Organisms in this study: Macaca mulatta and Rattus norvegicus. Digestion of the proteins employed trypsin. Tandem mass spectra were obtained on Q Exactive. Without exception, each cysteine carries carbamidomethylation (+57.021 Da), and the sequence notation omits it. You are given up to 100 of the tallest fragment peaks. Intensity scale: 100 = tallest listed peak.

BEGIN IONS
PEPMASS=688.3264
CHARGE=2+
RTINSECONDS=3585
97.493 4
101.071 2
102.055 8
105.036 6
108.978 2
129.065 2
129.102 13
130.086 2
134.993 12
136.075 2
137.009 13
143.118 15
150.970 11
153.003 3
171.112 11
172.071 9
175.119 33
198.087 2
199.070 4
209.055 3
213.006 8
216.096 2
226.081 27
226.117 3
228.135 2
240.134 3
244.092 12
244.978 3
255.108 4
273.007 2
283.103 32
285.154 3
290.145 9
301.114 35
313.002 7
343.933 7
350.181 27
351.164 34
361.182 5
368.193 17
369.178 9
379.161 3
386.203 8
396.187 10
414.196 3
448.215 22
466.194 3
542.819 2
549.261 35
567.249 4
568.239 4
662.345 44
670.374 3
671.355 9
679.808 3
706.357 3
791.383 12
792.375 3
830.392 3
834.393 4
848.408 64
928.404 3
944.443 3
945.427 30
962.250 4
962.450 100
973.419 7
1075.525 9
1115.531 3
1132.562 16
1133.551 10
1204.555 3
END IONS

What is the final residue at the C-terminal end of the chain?
The residue is arginine (R).

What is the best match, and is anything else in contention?
- ENGINGELTSADR 99%

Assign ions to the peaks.
m/z 102.055: a1+
m/z 143.118: int(GI-CO)
m/z 171.112: int(GI)
m/z 172.071: int(NG)
m/z 175.119: y1+
m/z 216.096: a2+
m/z 226.081: b2-H2O+
m/z 228.135: int(IN)
m/z 244.092: b2+
m/z 283.103: b3-H2O+
m/z 285.154: int(NGI)
m/z 290.145: y2+
m/z 301.114: b3+
m/z 361.182: y3+
m/z 386.203: a4+
m/z 396.187: b4-H2O+
m/z 414.196: b4+
m/z 448.215: y4+
m/z 549.261: y5+
m/z 567.249: b6-H2O+
m/z 568.239: b6-NH3+
m/z 662.345: y6+
m/z 679.808: p-NH3++
m/z 791.383: y7+
m/z 830.392: y8-H2O+
m/z 848.408: y8+
m/z 944.443: y9-H2O+
m/z 945.427: y9-NH3+
m/z 962.450: y9+
m/z 1075.525: y10+
m/z 1115.531: y11-NH3+
m/z 1132.562: y11+

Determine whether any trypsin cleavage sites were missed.
No.

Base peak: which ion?
The peak at m/z 962.450 is assigned to y9+, which represents the last 9 residues (NGELTSADR), charge 1+.

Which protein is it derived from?
Microtubule-associated protein 2 (Map2, P15146, Rattus norvegicus), residues 72 to 84; number of other genes with the same peptide: 2.

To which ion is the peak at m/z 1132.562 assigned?
At m/z 1132.562 the ion is y11+, which denotes the last 11 residues (GINGELTSADR), charge 1+.